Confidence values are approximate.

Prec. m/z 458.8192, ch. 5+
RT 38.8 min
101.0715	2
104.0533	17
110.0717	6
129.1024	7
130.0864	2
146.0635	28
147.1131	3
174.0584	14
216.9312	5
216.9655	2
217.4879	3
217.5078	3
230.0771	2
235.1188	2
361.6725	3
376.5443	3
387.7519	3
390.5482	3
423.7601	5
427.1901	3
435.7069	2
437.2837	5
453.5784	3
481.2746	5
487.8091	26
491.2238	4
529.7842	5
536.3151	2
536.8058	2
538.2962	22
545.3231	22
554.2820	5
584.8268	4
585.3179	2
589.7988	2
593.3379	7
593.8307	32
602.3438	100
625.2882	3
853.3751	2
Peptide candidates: {"MRHEAPMQMASAQDARFGQK": 0.90}
Calculated monoisotopic mass: 2289.0565 Da
Precursor error: +1.4 ppm
Share of listed intensity explained: 16%
Organism: Mus musculus
Order not fixed by the main ion series: M1-A5, S11-Q19
Peak labels:
- 101.0715: immonium Q
- 104.0533: immonium M
- 110.0717: immonium H
- 129.1024: y1-H2O
- 130.0864: y1-NH3
- 147.1131: y1
- 361.6725: b6++
- 427.1901: b7++
- 491.2238: b8++
- 554.2820: y10++
- 589.7988: y11++
- 625.2882: b5
- 853.3751: b7

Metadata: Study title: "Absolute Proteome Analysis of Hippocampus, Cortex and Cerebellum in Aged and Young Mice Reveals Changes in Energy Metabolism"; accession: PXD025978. The sample was sourced from Mus musculus. Label-free total protein approach proteomics comparing young (1 month) and aged (22 month) mouse brains. Hippocampus, frontal cortex and cerebellum from five animals per age group were analysed to assess age-related changes in energy metabolism and neurotransmission proteins. Sample conditions: strain: C57BL/10J; extract: SDS lysate, MED FASP LysC and trypsin digest. Enzyme used for proteolysis: trypsin. Data were collected with HCD fragmentation on Q Exactive HF.